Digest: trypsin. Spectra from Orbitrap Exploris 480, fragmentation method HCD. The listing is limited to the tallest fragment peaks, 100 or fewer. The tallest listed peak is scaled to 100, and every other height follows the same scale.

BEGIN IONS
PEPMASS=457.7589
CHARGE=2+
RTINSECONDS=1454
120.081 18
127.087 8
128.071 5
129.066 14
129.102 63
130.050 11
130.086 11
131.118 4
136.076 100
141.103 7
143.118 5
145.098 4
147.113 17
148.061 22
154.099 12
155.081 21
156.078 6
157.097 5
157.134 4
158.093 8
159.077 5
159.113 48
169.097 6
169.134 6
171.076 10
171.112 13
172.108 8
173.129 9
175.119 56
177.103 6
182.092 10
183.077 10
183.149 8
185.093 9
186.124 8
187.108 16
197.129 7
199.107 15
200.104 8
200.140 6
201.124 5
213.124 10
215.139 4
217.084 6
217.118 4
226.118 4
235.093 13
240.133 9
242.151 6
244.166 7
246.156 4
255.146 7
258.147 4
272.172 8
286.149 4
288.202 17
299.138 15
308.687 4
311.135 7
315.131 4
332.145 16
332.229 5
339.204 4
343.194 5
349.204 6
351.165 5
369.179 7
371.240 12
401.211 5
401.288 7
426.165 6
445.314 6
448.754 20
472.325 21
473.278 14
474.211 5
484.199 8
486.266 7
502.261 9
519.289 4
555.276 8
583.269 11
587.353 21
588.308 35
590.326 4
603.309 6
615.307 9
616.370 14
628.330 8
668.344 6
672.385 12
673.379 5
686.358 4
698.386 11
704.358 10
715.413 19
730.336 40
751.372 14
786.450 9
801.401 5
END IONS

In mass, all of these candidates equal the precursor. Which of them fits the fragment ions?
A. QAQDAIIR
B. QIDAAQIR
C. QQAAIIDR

QAQDAIIR (A). Matching b and y ions: 8 for A, 4 for B and 3 for C.

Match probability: 99%
What each peak is: 175.12: y1; 288.20: y2; 401.29: y3; 472.33: y4; 587.35: y5; 715.41: y6; 786.45: y7; 200.10: b2; 158.09: y1-NH3; 698.39: y6-NH3; 349.20: y6-H2O++; 182.09: b2-H2O; 183.08: b2-NH3; 311.14: b3-NH3; 426.17: b4-NH3; 172.11: a2; 448.75: p-H2O++; 315.13: int AQD